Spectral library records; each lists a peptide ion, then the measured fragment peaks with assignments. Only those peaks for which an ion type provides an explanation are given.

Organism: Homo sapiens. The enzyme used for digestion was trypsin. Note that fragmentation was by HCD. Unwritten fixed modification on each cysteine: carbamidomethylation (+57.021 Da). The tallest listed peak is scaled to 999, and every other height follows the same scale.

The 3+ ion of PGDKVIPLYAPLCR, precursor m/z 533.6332
133.0438 : 55 (immonium C(cam))
136.0765 : 455 (immonium Y)
175.1200 : 139 (y1)
183.1502 : 431 (internal-IP-CO)
211.1453 : 295 (internal-IP)
270.1099 : 117 (b3)
273.1482 : 460 (y4²⁺)
308.6675 : 62 (y5²⁺)
318.1251 : 76 (y2-NH3)
335.1512 : 106 (y2)
354.2100 : 151 (b7²⁺)
374.2083 : 67 (internal-PLY)
398.2066 : 125 (b4)
410.7527 : 39 (b8²⁺)
445.2471 : 38 (internal-PLYA)
448.2364 : 155 (y3)
479.2632 : 120 (b5-H2O)
497.2748 : 90 (b5)
528.2602 : 91 (y4-NH3)
545.2894 : 999 (y4)
582.3653 : 61 (a6)
610.3587 : 180 (b6)
616.3264 : 426 (y5)
707.4128 : 99 (b7)
779.3902 : 479 (y6)
820.4953 : 122 (b8)
892.4742 : 67 (y7)
989.5307 : 89 (y8)
Match confidence: 0.99

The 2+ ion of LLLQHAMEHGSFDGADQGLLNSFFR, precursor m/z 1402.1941
110.0721 : 109 (immonium H)
175.1198 : 170 (y1)
199.1814 : 110 (a2)
209.1041 : 81 (internal-HA)
227.1764 : 225 (b2)
242.1509 : 66 (internal-LQ)
322.1891 : 86 (y2)
337.1628 : 59 (internal-QHA)
340.2609 : 68 (b3)
379.2111 : 55 (internal-LQH)
450.2492 : 52 (internal-LQHA)
468.3202 : 55 (b4)
469.1889 : 96 (internal-HAME)
469.2586 : 75 (y3)
492.2946 : 49 (internal-LLQH)
556.2910 : 158 (y4)
577.3852 : 221 (a5)
605.3797 : 309 (b5)
648.4229 : 122 (a6)
653.3076 : 52 (y5-NH3)
670.3333 : 204 (y5)
676.4174 : 568 (b6)
783.4185 : 164 (y6)
807.4589 : 288 (b7)
896.5017 : 54 (y7)
908.5071 : 58 (a8)
936.5016 : 532 (b8)
953.5251 : 166 (y8)
1045.5684 : 122 (a9)
1064.5608 : 132 (y9-NH3)
1073.5612 : 352 (b9)
1081.5844 : 999 (y9)
1100.0088 : 72 (y20²⁺)
1130.5835 : 120 (b10)
1168.5377 : 297 (y21²⁺)
1196.6107 : 121 (y10)
1217.6243 : 68 (b11)
1224.0596 : 166 (y22-NH3²⁺)
1232.5684 : 67 (y22²⁺)
1289.1156 : 134 (y23²⁺)
1324.6714 : 964 (y12)
1364.6862 : 61 (b12)
1393.1866 : 280 (p-H2O²⁺)
1393.6854 : 624 (p-NH3²⁺)
1439.6979 : 113 (y13)
1479.7124 : 476 (b13)
1586.7638 : 80 (y14)
1673.8043 : 102 (y15)
1722.7986 : 273 (b16)
1730.8229 : 339 (y16)
1850.8662 : 66 (b17)
1867.8856 : 262 (y17)
1996.9420 : 99 (y18)
2127.9773 : 127 (y19)
2199.0173 : 89 (y20)
Match confidence: 0.99